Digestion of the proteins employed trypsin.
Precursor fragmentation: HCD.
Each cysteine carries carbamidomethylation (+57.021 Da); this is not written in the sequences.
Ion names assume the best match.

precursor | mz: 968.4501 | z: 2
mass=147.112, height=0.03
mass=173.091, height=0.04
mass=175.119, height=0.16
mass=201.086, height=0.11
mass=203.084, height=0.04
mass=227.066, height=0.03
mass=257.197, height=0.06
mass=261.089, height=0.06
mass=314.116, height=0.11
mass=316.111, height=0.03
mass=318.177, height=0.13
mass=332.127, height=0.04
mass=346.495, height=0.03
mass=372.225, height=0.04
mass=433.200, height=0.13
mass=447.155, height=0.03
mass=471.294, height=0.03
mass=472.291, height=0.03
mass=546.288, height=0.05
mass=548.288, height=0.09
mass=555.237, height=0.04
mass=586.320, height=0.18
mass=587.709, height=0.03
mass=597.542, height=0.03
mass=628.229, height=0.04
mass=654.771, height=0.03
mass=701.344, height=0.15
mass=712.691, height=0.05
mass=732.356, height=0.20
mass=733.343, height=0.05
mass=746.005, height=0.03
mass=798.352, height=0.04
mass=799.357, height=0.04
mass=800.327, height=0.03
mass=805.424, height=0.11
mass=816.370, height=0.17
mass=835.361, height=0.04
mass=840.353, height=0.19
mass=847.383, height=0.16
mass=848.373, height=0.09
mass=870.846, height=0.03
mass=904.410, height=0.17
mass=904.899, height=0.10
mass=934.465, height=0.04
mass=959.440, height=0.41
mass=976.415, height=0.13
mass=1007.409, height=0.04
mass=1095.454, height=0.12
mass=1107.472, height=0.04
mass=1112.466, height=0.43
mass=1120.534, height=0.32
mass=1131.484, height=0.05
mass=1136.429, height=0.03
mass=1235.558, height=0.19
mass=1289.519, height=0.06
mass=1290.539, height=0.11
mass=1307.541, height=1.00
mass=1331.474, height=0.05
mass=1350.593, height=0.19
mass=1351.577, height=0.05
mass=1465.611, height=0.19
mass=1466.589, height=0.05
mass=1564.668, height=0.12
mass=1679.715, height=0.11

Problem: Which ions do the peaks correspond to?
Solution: 959.440 -> precursor-H2O++ | 1120.534 -> y9 | 1465.611 -> y12 | 1235.558 -> y10 | 840.353 -> y14++ | 1350.593 -> y11 | 586.320 -> b5 | 904.410 -> y15++ | 816.370 -> b7 | 175.119 -> y1 | 701.344 -> b6 | 1564.668 -> y13 | 805.424 -> y6 | 1679.715 -> y14 | 548.288 -> y4 | 257.197 -> b2 | 261.089 -> ME internal | 1131.484 -> b10 | 799.357 -> b7-NH3 | 798.352 -> b7-H2O | 372.225 -> b3 | 934.465 -> y7 | 471.294 -> b4

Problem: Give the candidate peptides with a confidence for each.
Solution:
* KKDVDDDGEEKELMER | 99%

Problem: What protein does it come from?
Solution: ATP-binding cassette sub-family F member 1 (ABCF1, Q8NE71), residues 85 to 100.

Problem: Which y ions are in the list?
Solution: y1, y4, y6, y7, y9, y10, y11, y12, y13, y14 and y15.

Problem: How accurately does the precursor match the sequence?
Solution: We calculate m/z 968.4518, so the error is -1.8 ppm.

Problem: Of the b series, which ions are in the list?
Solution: b2, b3, b4, b5, b6, b7 and b10.